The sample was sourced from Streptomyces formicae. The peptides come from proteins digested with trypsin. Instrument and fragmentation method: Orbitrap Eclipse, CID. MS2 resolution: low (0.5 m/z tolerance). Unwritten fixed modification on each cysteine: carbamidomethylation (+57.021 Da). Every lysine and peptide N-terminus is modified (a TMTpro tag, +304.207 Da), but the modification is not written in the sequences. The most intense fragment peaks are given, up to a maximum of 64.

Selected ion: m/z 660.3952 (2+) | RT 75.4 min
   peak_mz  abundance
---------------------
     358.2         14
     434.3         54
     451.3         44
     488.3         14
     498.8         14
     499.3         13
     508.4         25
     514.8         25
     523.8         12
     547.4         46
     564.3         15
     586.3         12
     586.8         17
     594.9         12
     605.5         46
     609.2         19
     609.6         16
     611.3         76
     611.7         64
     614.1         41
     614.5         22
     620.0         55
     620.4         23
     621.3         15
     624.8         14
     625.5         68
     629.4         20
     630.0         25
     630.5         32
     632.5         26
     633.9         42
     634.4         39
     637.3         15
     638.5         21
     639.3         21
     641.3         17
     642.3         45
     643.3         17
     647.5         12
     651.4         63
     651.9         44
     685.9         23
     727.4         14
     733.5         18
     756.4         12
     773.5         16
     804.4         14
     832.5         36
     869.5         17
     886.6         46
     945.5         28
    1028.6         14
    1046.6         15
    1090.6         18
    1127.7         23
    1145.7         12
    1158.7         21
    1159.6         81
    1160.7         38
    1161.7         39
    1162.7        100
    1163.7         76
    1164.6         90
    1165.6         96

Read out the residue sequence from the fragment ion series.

The 2+ precursor at m/z 660.3952 corresponds to a neutral mass of 1318.776 Da.

y ions: C-terminus first, starting mass water plus a proton (19.018):
y 488.3: +469.3 = an unresolved gap
y 773.5: +285.2 = possibly E + R, or V + W
y 886.6: +113.1 = L/I
MH+ exceeds the last y ion by 433.2, corresponding to E with the terminal +304.21

Reading the b ions from the N-terminus, with a proton (1.007) as the start:
b1 434.3: +433.3 = E with the terminal +304.21
b2 547.4: +113.1 = L/I
b 733.5: +186.1 = possibly W, or A + D, or E + G, or S + V
b 832.5: +99.0 = V
b 945.5: +113.0 = L/I
b 1046.6: +101.1 = T
b 1145.7: +99.1 = V
Gap from the last b ion to MH+ - H2O: 156.1 = R

Partial sequence: EL<186.1>VLTVR. I and L are not distinguished.

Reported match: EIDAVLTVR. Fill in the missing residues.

Gap 186.1 -> DA (186.064)
Peptide mass: 1318.778 Da (calculated).

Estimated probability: 0.99
Peaks accounted for: prec-H2O++ at 651.4, b1 at 434.3, b2 at 547.4, y8 at 886.6, a3 at 634.4, b5 at 832.5, b6 at 945.5, b8-H2O at 1127.7, b4 at 733.5, y8-NH3 at 869.5, y7 at 773.5, b7 at 1046.6, y3-NH3 at 358.2, b7-H2O at 1028.6, y4 at 488.3, b8 at 1145.7, y7-NH3 at 756.4